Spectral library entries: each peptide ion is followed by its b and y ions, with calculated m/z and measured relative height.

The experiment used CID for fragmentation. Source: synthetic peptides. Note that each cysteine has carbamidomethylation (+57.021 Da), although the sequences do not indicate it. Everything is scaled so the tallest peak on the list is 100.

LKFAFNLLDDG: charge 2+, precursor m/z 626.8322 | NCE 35
191.066(8) (y(2))
242.186(13) (b(2))
306.093(20) (y(3))
389.255(7) (b(3))
417.747(2) (b(7)^2+)
419.177(29) (y(4))
460.292(37) (b(4))
474.289(5) (b(8)^2+)
532.261(58) (y(5))
570.290(13) (y(10)^2+)
589.316(100) (b(10)^2+)
607.360(59) (b(5))
646.304(31) (y(6))
721.403(25) (b(6))
793.373(36) (y(7))
834.487(58) (b(7))
864.410(8) (y(8))
947.571(84) (b(8))
1011.478(44) (y(9))
1062.598(39) (b(9))
1139.573(2) (y(10))

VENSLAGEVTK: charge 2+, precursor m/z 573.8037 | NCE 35
229.118(21) (b(2))
248.160(6) (y(2))
343.161(8) (b(3))
347.229(9) (y(3))
359.211(2) (y(7)^2+)
402.727(2) (y(8)^2+)
430.193(12) (b(4))
459.748(11) (y(9)^2+)
476.271(7) (y(4))
524.269(11) (y(10)^2+)
533.293(61) (y(5))
543.277(39) (b(5))
604.330(100) (y(6))
614.314(14) (b(6))
671.336(4) (b(7))
717.414(25) (y(7))
800.378(7) (b(8))
804.446(18) (y(8))
899.447(7) (b(9))
918.489(73) (y(9))
1000.495(4) (b(10))
1047.532(4) (y(10))

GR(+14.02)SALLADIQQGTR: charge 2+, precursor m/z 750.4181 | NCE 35
315.178(2) (b(3))
333.188(3) (y(3))
409.212(1) (y(7)^2+)
444.730(4) (y(8)^2+)
456.269(2) (b(9)^2+)
461.247(4) (y(4))
499.299(3) (b(5))
520.298(6) (b(10)^2+)
557.814(2) (y(10)^2+)
584.328(4) (b(11)^2+)
589.305(7) (y(5))
593.333(2) (y(11)^2+)
612.383(6) (b(6))
636.849(3) (y(12)^2+)
663.362(2) (b(13)^2+)
683.420(7) (b(7))
702.389(100) (y(6))
721.907(14) (y(13)^2+)
798.447(97) (b(8))
817.416(10) (y(7))
888.453(17) (y(8))
911.531(5) (b(9))
1001.537(14) (y(9))
1039.589(11) (b(10))
1114.621(8) (y(10))
1167.648(6) (b(11))
1185.659(9) (y(11))
1224.670(3) (b(12))
1272.691(12) (y(12))
1325.717(3) (b(13))

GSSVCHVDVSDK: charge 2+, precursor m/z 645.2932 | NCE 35
232.093(2) (b(3))
262.140(14) (y(2))
314.629(9) (b(6)^2+)
331.161(9) (b(4))
349.172(38) (y(3))
400.201(6) (y(7)^2+)
448.240(77) (y(4))
480.216(16) (y(8)^2+)
491.192(3) (b(5))
514.727(3) (b(10)^2+)
529.750(8) (y(9)^2+)
563.267(40) (y(5))
572.240(2) (b(11)^2+)
573.266(17) (y(10)^2+)
616.782(5) (y(11)^2+)
628.251(100) (b(6))
662.336(23) (y(6))
727.319(11) (b(7))
799.394(38) (y(7))
842.346(21) (b(8))
941.415(8) (b(9))
959.425(16) (y(8))
1028.447(1) (b(10))
1058.494(1) (y(9))
1143.474(2) (b(11))
1145.526(51) (y(10))

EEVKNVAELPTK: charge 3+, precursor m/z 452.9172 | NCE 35
173.110(2) (y(3)^2+)
229.652(3) (y(4)^2+)
248.160(1) (y(2))
294.174(3) (y(5)^2+)
329.692(11) (y(6)^2+)
345.213(28) (y(3))
350.187(1) (b(6)^2+)
379.226(3) (y(7)^2+)
385.706(5) (b(7)^2+)
436.248(2) (y(8)^2+)
458.297(13) (y(4))
486.256(2) (b(4))
500.295(17) (y(9)^2+)
549.830(7) (y(10)^2+)
587.340(100) (y(5))
614.351(2) (y(11)^2+)
658.377(47) (y(6))

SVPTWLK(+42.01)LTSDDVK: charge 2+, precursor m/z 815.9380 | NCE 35
476.235(2) (y(4))
534.808(1) (b(9)^2+)
563.267(5) (y(5))
664.315(6) (y(6))
684.372(1) (b(6))
693.351(1) (b(12)^2+)
722.888(100) (y(12)^2+)
777.399(5) (y(7))
947.504(5) (y(8))
967.561(1) (b(8))
1060.589(4) (y(9))
1246.668(2) (y(10))
1385.695(1) (b(12))
1444.768(3) (y(12))
1484.763(2) (b(13))

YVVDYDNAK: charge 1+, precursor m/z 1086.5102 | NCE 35
332.193(15) (y(3))
447.220(23) (y(4))
477.234(4) (b(4))
610.283(100) (y(5))
640.298(5) (b(5))
725.310(50) (y(6))
755.325(9) (b(6))
824.378(72) (y(7))
869.368(11) (b(7))
923.447(20) (y(8))
940.405(53) (b(8))

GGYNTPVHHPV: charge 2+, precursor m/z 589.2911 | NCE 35
215.139(26) (y(2))
278.114(10) (b(3))
343.193(4) (y(6)^2+)
352.198(27) (y(3))
392.156(7) (b(4))
393.716(1) (y(7)^2+)
413.696(2) (b(8)^2+)
450.738(15) (y(8)^2+)
482.225(4) (b(9)^2+)
489.257(20) (y(4))
493.204(23) (b(5))
530.752(16) (b(10)^2+)
532.270(16) (y(9)^2+)
560.780(5) (y(10)^2+)
685.378(100) (y(6))
689.325(3) (b(7))
786.426(23) (y(7))
826.384(23) (b(8))
900.469(8) (y(8))
963.443(40) (b(9))
1060.496(1) (b(10))

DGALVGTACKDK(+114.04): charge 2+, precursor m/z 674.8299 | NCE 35
244.093(9) (b(3))
261.156(6) (y(1))
357.177(19) (b(4))
376.183(5) (y(2))
456.245(23) (b(5))
487.242(3) (b(10)^2+)
496.745(3) (y(8)^2+)
504.278(8) (y(3))
513.267(3) (b(6))
544.756(4) (b(11)^2+)
553.287(8) (y(9)^2+)
588.806(4) (y(10)^2+)
614.314(4) (b(7))
617.316(10) (y(11)^2+)
664.308(16) (y(4))
685.352(2) (b(8))
735.345(18) (y(5))
836.393(15) (y(6))
845.382(4) (b(9))
893.415(100) (y(7))
973.477(3) (b(10))
992.483(31) (y(8))
1088.504(10) (b(11))
1105.567(2) (y(9))

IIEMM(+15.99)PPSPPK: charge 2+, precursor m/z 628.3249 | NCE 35
227.175(19) (b(2))
244.166(6) (y(2))
311.682(2) (y(6)^2+)
341.218(41) (y(3))
356.218(10) (b(3))
385.199(3) (y(7)^2+)
428.250(4) (y(4))
450.720(4) (y(8)^2+)
487.258(10) (b(4))
515.241(31) (y(9)^2+)
525.303(7) (y(5))
571.783(13) (y(10)^2+)
622.356(48) (y(6))
634.294(8) (b(5))
731.347(2) (b(6))
769.391(21) (y(7))
828.399(2) (b(7))
900.432(27) (y(8))
915.431(34) (b(8))
1012.484(7) (b(9))
1029.474(100) (y(9))
1109.537(8) (b(10))
1142.558(2) (y(10))

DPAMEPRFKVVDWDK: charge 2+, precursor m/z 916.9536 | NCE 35
448.219(5) (y(3))
544.207(1) (b(5))
563.246(2) (y(4))
635.834(2) (b(11)^2+)
645.354(1) (y(10)^2+)
662.314(1) (y(5))
693.348(1) (b(12)^2+)
761.383(1) (y(6))
775.395(2) (y(12)^2+)
786.387(12) (b(13)^2+)
810.914(3) (y(13)^2+)
843.901(12) (b(14)^2+)
859.440(100) (y(14)^2+)
889.478(3) (y(7))

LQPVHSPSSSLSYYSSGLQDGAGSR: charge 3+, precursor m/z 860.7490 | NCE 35
242.150(1) (b(2))
262.151(4) (y(2))
319.172(27) (y(3))
380.211(2) (b(7)^2+)
390.210(10) (y(4))
402.204(2) (y(8)^2+)
423.727(2) (b(8)^2+)
430.715(2) (y(9)^2+)
438.271(1) (b(4))
447.231(52) (y(5))
467.243(2) (b(9)^2+)
474.231(6) (y(10)^2+)
510.759(6) (b(10)^2+)
517.747(12) (y(11)^2+)
562.258(52) (y(6))
567.301(11) (b(11)^2+)
575.330(7) (b(5))
599.278(22) (y(12)^2+)
610.817(12) (b(12)^2+)
662.362(8) (b(6))
680.810(17) (y(13)^2+)
690.317(90) (y(7))
692.349(40) (b(13)^2+)
724.326(13) (y(14)^2+)
759.415(18) (b(7))
773.880(100) (b(14)^2+)
780.868(8) (y(15)^2+)
803.401(55) (y(8))
817.396(76) (b(15)^2+)
824.384(13) (y(16)^2+)
846.447(16) (b(8))
867.900(5) (y(17)^2+)
889.423(40) (b(17)^2+)
933.479(5) (b(9))
945.965(95) (b(18)^2+)
947.454(94) (y(10))
959.943(7) (y(19)^2+)
1003.458(10) (y(20)^2+)
1009.995(89) (b(19)^2+)
1020.511(5) (b(10))
1034.486(87) (y(11))
1067.508(60) (b(20)^2+)
1071.988(2) (y(21)^2+)
1096.019(10) (b(21)^2+)
1121.522(1) (y(22)^2+)
1131.537(96) (b(22)^2+)
1133.595(16) (b(11))
1160.048(14) (b(23)^2+)
1170.049(83) (y(23)^2+)
1197.549(39) (y(12))
1203.564(22) (b(24)^2+)
1220.627(10) (b(12))
1234.078(5) (y(24)^2+)
1360.613(14) (y(13))
1383.690(7) (b(13))
1447.645(6) (y(14))
1546.754(6) (b(14))
1633.786(1) (b(15))